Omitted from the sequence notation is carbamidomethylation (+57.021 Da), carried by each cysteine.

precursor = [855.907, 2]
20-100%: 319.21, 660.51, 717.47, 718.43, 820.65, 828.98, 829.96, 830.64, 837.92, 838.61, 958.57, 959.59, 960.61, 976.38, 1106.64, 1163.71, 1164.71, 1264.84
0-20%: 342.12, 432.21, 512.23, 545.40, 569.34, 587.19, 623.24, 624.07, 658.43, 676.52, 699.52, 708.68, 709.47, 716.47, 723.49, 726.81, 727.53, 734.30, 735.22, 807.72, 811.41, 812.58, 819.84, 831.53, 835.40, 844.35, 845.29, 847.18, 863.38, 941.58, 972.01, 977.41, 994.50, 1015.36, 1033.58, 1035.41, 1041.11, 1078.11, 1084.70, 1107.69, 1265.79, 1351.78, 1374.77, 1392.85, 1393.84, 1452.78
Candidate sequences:
1. EETSTGFQ(deam)LGDLIGDK [98%]
PTMs: deamidation on Q8
Molecular formula: C73H115N17O30
Calculated mass: 1709.7996 Da
Intensity explained: 61%
Cleavages seen: 12 of 15
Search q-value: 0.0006
Species: Bacillus subtilis
Fragment annotation: y7 717.47, y11 1163.71, y9 959.59, y8 830.64, y10 1106.64, y11 isotope 1164.71, y7 isotope 718.43, y3 319.21, y12 1264.84, y6 660.51, y9 isotope 960.61, b7-H2O 734.30, b13 1392.85, y8 isotope 831.53, y4 432.21, b9 994.50, y5 545.40, y13 1351.78, y9-H2O 941.58, y10 isotope 1107.69, y13++ 676.52, y12 isotope 1265.79, b6-H2O 587.19, b8-H2O 863.38, b13-H2O 1374.77, b13 isotope 1393.84, y14 1452.78, b7-H2O isotope 735.22, b3-H2O 342.12, parent-H2O++ 847.18, b10-H2O 1033.58, y7-H2O 699.52

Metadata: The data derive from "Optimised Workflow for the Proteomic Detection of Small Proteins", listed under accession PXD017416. The sample material stems from Bacillus subtilis subsp. subtilis str. 168. The sample: strain: 168 trp+; material: cells (intracellular proteins); extract: Lys-C digest; method: LTQ Orbitrap Elite, CID. MS/MS fragmentation: CID. Low-resolution MS/MS; allow 0.5 m/z on fragment masses.